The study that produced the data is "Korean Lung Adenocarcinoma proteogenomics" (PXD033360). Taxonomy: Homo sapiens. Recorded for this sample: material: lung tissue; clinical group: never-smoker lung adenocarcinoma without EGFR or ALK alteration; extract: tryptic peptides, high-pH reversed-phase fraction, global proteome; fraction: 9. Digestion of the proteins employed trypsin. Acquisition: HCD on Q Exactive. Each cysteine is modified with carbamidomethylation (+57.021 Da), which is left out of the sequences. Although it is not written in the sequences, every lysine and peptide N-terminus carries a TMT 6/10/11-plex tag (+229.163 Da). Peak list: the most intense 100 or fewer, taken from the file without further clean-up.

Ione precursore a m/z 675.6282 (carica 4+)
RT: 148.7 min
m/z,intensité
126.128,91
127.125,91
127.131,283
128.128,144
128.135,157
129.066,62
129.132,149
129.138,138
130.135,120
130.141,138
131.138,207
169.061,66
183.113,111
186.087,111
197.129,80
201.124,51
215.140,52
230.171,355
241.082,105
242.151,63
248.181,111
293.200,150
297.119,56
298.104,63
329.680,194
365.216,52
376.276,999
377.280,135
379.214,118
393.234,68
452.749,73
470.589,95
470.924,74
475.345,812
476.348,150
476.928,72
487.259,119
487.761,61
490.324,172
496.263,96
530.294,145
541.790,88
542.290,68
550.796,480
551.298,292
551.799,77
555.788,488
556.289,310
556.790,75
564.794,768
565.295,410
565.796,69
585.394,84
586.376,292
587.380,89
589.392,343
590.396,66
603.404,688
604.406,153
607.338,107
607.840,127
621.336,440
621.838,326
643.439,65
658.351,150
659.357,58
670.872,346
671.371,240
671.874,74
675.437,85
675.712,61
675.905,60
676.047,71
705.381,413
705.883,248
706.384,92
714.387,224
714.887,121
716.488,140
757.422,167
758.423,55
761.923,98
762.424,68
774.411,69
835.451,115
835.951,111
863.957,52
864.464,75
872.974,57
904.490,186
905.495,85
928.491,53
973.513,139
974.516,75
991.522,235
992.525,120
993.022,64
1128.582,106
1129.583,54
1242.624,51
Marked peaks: y1 = 376.28, y2 = 475.35, y3 = 603.40, y4 = 716.49, b1 = 393.23, b2 = 530.29, b3 = 658.35, b3^2 = 329.68, b4 = 757.42, b4^2 = 379.21, b5 = 904.49, b5^2 = 452.75, b6 = 991.52, b6^2 = 496.26, b7 = 1128.58, b7^2 = 564.79, b8^2 = 621.34, b9^2 = 670.87, b10^2 = 714.39, b12^2 = 835.45, b13^2 = 863.96, y3-18 = 585.39, y3-17 = 586.38, b6-18 = 973.51, b6-18^2 = 487.26, b7-18^2 = 555.79, b10-18^2 = 705.38, b11-18^2 = 761.92, int. SL-18 = 183.11, int. GQ = 186.09, int. SL = 201.12, int. IQ = 242.15, whole tag = 230.17, tag reporter = 126.13, tag reporter = 127.13, tag reporter = 127.13, tag reporter = 128.13, tag reporter = 128.14, tag reporter = 129.13, tag reporter = 129.14, tag reporter = 130.14, tag reporter = 130.14, tag reporter = 131.14, y1 isotope = 377.28, y2 isotope = 476.35, b6-18^2 isotope = 487.76, b7-18^2 isotope = 556.29, b7-18^2 2nd isotope = 556.79, b7^2 isotope = 565.30, b7^2 2nd isotope = 565.80, y3-17 isotope = 587.38, y3 isotope = 604.41, b8^2 isotope = 621.84, b3 isotope = 659.36, b9^2 isotope = 671.37, b9^2 2nd isotope = 671.87, b10-18^2 isotope = 705.88, b10-18^2 2nd isotope = 706.38, b10^2 isotope = 714.89, b4 isotope = 758.42, b11-18^2 isotope = 762.42, b12^2 isotope = 835.95, b13^2 isotope = 864.46, b5 isotope = 905.50, b6-18 isotope = 974.52, b6 isotope = 992.53, b7 isotope = 1129.58
Best candidate: YHQVFSHIVSLEGQEIQVK - near certain, 99%
Formula: C118[13C]8H197N29[15N]2O34 | Calculated monoisotopic mass: 2698.4848 Da | Precursor mass error: -0.4 ppm | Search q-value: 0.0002 | From protein: Zinc finger CCHC domain-containing protein 8 (ZCCHC8, Q6NZY4) | Protein's organism: Homo sapiens | Order not shown by the fragments: L11-E12, Q14-E15